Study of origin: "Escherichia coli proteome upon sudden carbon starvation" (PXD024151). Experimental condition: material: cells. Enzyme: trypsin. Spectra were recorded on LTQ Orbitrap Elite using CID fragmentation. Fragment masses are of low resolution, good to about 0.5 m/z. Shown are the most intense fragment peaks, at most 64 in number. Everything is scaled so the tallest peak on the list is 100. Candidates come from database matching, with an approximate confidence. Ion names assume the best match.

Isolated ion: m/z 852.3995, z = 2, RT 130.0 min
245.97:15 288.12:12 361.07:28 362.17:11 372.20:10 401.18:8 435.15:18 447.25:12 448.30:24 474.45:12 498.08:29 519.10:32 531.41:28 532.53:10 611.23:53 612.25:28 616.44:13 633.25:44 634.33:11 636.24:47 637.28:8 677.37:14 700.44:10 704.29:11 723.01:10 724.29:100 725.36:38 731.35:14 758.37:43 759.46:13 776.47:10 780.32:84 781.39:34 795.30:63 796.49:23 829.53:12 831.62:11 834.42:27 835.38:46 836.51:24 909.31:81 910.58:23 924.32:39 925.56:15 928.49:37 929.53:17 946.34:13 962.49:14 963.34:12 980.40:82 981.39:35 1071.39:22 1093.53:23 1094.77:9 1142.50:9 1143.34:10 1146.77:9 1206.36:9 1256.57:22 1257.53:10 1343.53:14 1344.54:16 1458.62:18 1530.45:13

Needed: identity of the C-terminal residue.
Arginine, symbol R.

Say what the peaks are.
* 245.97 = y2 +AR
* 361.07 = y3 +D
* 448.30 = y4 +S
* 519.10 = y5 +A
* 633.25 = y6 +N
* 780.32 = y7 +F
* 909.31 = y8 +E
* 980.40 = y9 +A
* 1093.53 = y10 +L
* 498.08 = b4
* 611.23 = b5 +L
* 724.29 = b6 +L
* 795.30 = b7 +A
* 924.32 = b8 +E
* 1071.39 = b9 +F
* 1256.57 = b11 +NA
* 1343.53 = b12 +S
* 1458.62 = b13 +D
* 612.25 = b5 13C
* 634.33 = y6 13C
* 725.36 = b6 13C
* 781.39 = y7 13C
* 796.49 = b7 13C
* 981.39 = y9 13C
* 1257.53 = b11 13C

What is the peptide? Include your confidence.
* (pyro)-QQEELLAEFNASDAR - 99%

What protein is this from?
Ribosomal RNA small subunit methyltransferase B (rsmB, P36929), residues 128 to 142.

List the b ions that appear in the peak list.
b4, b5, b6, b7, b8, b9, b11, b12 and b13.

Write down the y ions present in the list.
y2, y3, y4, y5, y6, y7, y8, y9 and y10.